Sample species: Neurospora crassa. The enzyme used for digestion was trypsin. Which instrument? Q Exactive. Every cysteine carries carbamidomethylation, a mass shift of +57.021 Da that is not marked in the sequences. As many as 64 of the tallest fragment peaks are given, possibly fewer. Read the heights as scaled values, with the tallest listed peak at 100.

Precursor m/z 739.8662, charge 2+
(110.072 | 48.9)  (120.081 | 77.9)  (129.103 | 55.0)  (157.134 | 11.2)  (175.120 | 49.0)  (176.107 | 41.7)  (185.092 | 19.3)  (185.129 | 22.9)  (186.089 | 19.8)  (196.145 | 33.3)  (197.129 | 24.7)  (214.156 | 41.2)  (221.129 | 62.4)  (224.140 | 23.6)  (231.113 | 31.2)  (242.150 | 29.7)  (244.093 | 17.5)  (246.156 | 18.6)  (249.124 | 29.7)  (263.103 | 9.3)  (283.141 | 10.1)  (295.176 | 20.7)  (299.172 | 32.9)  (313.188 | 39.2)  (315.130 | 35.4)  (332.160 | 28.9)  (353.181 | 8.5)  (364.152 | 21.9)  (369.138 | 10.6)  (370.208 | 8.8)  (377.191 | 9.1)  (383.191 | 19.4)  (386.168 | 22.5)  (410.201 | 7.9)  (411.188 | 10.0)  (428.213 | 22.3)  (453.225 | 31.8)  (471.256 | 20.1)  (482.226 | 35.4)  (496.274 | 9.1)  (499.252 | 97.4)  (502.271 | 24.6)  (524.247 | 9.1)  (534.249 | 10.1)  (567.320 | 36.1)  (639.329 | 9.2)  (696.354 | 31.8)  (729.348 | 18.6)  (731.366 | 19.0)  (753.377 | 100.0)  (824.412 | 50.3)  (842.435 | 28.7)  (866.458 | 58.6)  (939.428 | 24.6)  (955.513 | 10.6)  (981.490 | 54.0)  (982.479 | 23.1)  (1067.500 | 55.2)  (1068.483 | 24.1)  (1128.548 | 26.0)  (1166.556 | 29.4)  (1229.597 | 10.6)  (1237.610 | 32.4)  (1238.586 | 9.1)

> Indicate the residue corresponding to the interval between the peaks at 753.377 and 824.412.
Gap 71.035: alanine (A), residue mass 71.037.

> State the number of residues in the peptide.
Residues: 14.

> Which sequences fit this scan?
{"QLAVGADAGKDFMR": 0.90}

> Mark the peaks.
120.081,immonium F
175.120,y1
214.156,a2
224.140,b2-H2O
242.150,b2
244.093,internal GAD
295.176,b3-H2O
299.172,internal AVGA
313.188,b3
315.130,internal GADA
453.225,y3
534.249,y10^2
696.354,y5
731.366,p-NH3^2
753.377,y6
824.412,y7
939.428,y8
1067.500,y10
1166.556,y11
1237.610,y12

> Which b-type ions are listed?
b2 and b3.

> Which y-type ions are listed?
y1, y3, y5, y6, y7, y8, y10, y11 and y12.